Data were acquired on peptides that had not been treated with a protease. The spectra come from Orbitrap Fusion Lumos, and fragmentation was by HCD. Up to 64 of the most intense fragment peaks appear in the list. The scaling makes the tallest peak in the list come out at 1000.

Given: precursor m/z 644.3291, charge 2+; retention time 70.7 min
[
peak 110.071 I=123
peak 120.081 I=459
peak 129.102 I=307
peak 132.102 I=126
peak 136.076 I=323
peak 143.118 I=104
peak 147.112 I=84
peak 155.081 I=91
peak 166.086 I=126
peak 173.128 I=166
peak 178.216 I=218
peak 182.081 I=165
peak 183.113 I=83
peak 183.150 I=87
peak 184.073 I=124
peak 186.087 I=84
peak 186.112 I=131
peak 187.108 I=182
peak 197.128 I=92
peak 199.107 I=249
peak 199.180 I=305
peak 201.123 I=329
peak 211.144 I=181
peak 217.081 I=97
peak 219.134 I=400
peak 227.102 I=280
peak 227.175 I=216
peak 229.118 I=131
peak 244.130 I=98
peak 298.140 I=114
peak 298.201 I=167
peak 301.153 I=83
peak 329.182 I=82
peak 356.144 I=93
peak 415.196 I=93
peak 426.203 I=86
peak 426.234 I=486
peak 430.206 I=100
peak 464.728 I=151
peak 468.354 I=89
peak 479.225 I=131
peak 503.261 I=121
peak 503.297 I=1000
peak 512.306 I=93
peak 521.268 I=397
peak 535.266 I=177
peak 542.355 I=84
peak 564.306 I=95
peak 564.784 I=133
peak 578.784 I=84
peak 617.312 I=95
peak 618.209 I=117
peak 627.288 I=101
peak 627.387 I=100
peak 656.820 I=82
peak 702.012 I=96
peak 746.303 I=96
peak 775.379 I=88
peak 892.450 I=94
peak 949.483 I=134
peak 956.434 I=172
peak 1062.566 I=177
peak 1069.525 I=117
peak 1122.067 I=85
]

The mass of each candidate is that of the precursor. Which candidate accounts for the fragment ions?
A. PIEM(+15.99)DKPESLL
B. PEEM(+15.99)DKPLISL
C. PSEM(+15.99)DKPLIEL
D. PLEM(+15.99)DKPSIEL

Option B.

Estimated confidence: 99%
Annotated peaks:
132.102  y1 +L
219.134  y2 +S
542.355  y5 +PLI
227.102  b2 +PE
356.144  b3 +E
618.209  b5 +M(+15.99)D
746.303  b6 +K
956.434  b8 +PL
1069.525  b9 +I
535.266  b9++
578.784  b10++ +S
201.123  y2-H2O
199.107  a2